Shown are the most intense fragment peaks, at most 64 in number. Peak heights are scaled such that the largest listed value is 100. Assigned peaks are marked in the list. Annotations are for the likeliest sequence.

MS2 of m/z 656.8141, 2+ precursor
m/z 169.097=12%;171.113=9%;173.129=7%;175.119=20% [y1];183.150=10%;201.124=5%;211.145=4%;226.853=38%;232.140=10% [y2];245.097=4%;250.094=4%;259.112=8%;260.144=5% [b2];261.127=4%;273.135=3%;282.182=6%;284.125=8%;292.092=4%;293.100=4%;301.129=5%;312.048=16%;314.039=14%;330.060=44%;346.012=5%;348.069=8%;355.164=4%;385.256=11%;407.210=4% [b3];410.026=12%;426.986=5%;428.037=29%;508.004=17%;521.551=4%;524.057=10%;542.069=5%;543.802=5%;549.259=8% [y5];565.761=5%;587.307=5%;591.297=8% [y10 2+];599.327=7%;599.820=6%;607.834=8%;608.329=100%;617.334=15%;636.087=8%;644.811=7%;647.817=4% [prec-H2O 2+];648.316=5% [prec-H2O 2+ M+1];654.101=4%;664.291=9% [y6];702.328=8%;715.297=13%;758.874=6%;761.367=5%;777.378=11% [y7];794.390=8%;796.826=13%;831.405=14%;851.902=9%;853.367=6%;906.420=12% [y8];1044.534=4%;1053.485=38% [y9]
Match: MKFELDTTDGR (0.99)
Modified residues: none | Calculated monoisotopic mass: 1311.6129 Da | Error: +0.6 ppm | Matched intensity: 19% | Bond coverage: 8 of 10 | Protein: Queuine tRNA-ribosyltransferase (tgt, P0A849) | Taxon: Escherichia coli | Precursor neutral mass: 1311.614 Da

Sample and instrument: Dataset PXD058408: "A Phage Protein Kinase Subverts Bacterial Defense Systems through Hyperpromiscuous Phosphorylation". Species sampled: Escherichia coli. The study asks how the T7 phage kinase (T7K, gene 0.7) counteracts bacterial defences, using phosphoproteomics of E. coli infected with wild-type T7 and kinase mutants, other phages, or carrying defence systems. The design includes uninfected controls, kinase knockout and catalytic-dead T7 mutants, time courses, and three biological replicates per infection state. Experimental condition: material: cells. enzyme=trypsin. Note that fragmentation was by HCD.